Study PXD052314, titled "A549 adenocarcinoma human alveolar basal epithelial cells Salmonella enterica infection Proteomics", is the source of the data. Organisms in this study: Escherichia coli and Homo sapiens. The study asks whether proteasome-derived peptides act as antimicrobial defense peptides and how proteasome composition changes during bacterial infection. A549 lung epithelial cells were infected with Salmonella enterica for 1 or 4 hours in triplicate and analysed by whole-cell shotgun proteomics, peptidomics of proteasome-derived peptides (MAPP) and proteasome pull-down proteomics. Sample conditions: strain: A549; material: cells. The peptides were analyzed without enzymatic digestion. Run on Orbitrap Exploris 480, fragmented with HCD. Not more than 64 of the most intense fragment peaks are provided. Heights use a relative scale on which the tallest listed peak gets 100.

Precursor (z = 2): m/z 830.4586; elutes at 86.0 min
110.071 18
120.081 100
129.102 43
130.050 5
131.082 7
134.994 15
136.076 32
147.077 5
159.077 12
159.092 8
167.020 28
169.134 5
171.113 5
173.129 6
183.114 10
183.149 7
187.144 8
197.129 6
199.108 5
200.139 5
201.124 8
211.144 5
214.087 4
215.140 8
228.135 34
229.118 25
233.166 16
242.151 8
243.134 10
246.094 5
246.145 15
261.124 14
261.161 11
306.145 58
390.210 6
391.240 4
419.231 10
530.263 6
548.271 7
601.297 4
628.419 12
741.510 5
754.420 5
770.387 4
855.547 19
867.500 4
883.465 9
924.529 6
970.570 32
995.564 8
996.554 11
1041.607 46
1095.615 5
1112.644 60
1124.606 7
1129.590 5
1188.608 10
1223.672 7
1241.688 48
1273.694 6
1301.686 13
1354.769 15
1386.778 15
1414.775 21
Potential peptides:
#1 SAFLEAADNLRLIQV	0.99
Modified residues: none
Calculated mass: 1658.8992 Da
Precursor error: +2.1 ppm
Intensity explained: 67%
Bond coverage: 11 of 14
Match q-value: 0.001
Precursor neutral mass: 1658.903 Da
Stretches of unproven order: S1-A2, N9-L10, Q14-V15
Assignments:
110.071 18 ?
120.081 100 imm. F
129.102 43 ?
130.050 5 ?
131.082 7 a2
134.994 15 ?
136.076 32 ?
147.077 5 ?
159.077 12 b2
159.092 8 ?
167.020 28 ?
169.134 5 ?
171.113 5 ?
173.129 6 ?
183.114 10 ?
183.149 7 ?
187.144 8 ?
197.129 6 ?
199.108 5 ?
200.139 5 ?
201.124 8 ?
211.144 5 ?
214.087 4 ?
215.140 8 int LE-CO
228.135 34 y2-H2O
229.118 25 y2-NH3
233.166 16 int FL-CO
242.151 8 int IQ
243.134 10 int LE
246.094 5 ?
246.145 15 y2
261.124 14 ?
261.161 11 int FL
306.145 58 b3
390.210 6 ?
391.240 4 ?
419.231 10 b4
530.263 6 b5-H2O
548.271 7 b5
601.297 4 b6-H2O
628.419 12 y5
741.510 5 ?
754.420 5 ?
770.387 4 ?
855.547 19 y7
867.500 4 ?
883.465 9 ?
924.529 6 ?
970.570 32 y8
995.564 8 ?
996.554 11 ?
1041.607 46 y9
1095.615 5 y10-NH3
1112.644 60 y10
1124.606 7 ?
1129.590 5 ?
1188.608 10 b11
1223.672 7 y11-H2O
1241.688 48 y11
1273.694 6 a12
1301.686 13 b12
1354.769 15 y12
1386.778 15 a13
1414.775 21 b13